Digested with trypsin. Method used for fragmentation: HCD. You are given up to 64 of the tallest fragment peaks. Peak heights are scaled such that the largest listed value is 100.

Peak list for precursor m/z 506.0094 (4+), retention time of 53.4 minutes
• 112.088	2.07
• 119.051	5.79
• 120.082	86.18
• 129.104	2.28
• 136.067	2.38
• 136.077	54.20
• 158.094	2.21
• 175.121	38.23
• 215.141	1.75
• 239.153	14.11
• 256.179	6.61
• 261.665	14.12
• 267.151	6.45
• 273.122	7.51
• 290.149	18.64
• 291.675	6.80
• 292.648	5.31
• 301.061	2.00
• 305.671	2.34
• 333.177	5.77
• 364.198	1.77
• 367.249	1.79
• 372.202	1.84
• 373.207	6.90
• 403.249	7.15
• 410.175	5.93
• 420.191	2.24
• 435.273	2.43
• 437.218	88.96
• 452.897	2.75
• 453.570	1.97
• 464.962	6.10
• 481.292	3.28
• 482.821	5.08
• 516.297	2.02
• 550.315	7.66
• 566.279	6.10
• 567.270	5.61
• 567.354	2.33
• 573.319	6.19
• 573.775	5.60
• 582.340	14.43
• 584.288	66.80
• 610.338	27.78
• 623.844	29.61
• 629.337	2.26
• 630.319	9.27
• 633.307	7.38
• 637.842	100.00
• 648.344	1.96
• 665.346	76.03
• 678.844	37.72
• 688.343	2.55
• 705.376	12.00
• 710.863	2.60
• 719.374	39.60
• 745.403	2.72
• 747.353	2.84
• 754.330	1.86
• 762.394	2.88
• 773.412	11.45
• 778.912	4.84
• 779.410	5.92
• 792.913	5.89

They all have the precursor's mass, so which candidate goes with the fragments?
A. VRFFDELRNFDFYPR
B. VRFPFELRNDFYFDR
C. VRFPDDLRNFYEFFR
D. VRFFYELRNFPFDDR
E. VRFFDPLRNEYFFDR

E, peptide VRFFDPLRNEYFFDR.

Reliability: very high, 99%
Peak annotations: {"112.088": "imm. R-NH3", "120.082": "imm. F", "136.077": "imm. Y", "158.094": "y(1)-NH3", "175.121": "y(1)", "239.153": "b(2)-NH3", "256.179": "b(2)", "267.151": "b(4)-NH3^2", "273.122": "y(2)-NH3", "290.149": "y(2)", "292.648": "y(4)^2", "333.177": "b(5)^2", "367.249": "int. PLR", "403.249": "b(3)", "410.175": "int. FFD", "420.191": "y(3)-NH3", "437.218": "y(3)", "452.897": "y(10)^3", "481.292": "int. PLRN", "516.297": "b(8)^2", "550.315": "b(4)", "566.279": "y(4)-H2O", "573.319": "b(9)^2", "573.775": "y(8)^2", "584.288": "y(4)", "610.338": "int. PLRNE", "630.319": "y(9)^2", "637.842": "b(10)^2", "665.346": "b(5)", "678.844": "y(10)^2", "710.863": "b(11)-NH3^2", "719.374": "b(11)^2", "747.353": "y(5)", "762.394": "b(6)", "792.913": "b(12)^2"}